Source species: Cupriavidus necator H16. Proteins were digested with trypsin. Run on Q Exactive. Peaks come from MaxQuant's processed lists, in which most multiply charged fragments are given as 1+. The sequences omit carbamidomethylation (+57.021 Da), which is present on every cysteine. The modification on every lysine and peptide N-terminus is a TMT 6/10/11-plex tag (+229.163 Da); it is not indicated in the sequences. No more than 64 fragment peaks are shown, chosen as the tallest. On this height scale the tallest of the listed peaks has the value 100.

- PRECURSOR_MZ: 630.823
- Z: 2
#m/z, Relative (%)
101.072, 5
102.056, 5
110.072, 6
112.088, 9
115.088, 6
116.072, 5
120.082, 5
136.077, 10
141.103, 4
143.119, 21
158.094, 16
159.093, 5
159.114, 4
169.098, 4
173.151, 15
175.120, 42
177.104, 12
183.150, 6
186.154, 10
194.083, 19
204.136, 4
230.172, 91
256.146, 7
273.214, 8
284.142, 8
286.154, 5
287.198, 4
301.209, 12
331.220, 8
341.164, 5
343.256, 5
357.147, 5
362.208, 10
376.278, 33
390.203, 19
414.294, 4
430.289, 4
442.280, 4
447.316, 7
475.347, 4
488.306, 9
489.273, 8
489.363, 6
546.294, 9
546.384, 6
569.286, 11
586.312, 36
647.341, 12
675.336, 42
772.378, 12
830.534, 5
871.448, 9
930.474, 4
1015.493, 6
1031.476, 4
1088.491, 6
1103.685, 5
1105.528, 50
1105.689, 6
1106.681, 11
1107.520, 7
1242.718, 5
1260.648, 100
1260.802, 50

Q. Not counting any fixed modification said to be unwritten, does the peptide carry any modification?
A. None to report.

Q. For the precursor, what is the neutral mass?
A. From (m/z − 1.00728) × 2 we get 1259.631 Da.

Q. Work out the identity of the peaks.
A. 102.056: immonium E, 112.088: immonium R-NH3, 158.094: y1-NH3, 159.093: immonium W, 175.120: y1, 230.172: cleaved tag, 286.154: y3-NH3, 341.164: int(PWG), 362.208: a1, 390.203: b1, 489.273: b2, 546.294: b3, 569.286: y5-NH3, 586.312: y5, 647.341: a4, 675.336: b4, 871.448: y8, 1015.493: b7, 1260.648: prec

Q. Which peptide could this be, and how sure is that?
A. CVGEPWGAR
Certainty: firm, 99%